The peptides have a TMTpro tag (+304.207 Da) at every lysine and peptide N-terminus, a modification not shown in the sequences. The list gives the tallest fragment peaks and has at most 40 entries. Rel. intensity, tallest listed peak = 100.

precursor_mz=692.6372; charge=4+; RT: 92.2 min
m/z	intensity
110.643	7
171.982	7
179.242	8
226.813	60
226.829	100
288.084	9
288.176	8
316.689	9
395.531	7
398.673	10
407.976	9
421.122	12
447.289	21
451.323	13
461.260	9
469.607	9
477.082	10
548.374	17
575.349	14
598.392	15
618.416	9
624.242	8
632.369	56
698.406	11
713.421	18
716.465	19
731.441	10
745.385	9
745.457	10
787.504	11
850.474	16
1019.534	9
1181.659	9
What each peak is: 451.323 -> y1 +K; 598.392 -> y2 +F; 713.421 -> y3 +D; 850.474 -> y4 +H; 461.260 -> y5++ +A; 1181.659 -> y7 +FL; 698.406 -> y9++ +TL; 447.289 -> b2 +AA; 575.349 -> b3 +Q; 632.369 -> b4 +G; 731.441 -> b5 +V; 1019.534 -> b17-NH3++; 288.084 -> internal GDD
Suggested sequence: AAQGVGDDLLQTLFLAHDFK, secure, 99%
Error: -0.2 ppm; Cleavages seen: 11 of 19; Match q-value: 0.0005; Protein: Coenzyme A biosynthesis bifunctional protein CoaBC (dfp, Q6MHI1); Species: Bdellovibrio bacteriovorus; Order not fixed by the main ion series: A1-A2, G6-Q11, T12-L13, F14-L15

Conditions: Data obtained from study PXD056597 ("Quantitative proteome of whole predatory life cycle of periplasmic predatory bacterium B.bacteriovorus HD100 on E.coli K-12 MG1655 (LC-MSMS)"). The sample was sourced from Bdellovibrio bacteriovorus HD100. Recorded for this sample: strain: HD100 and K-12 MG1655; material: cell pellet; genotype: wild type; medium: Ca/HEPES buffer. Protein cleavage by trypsin. Mass spectrometer: Orbitrap Fusion Lumos.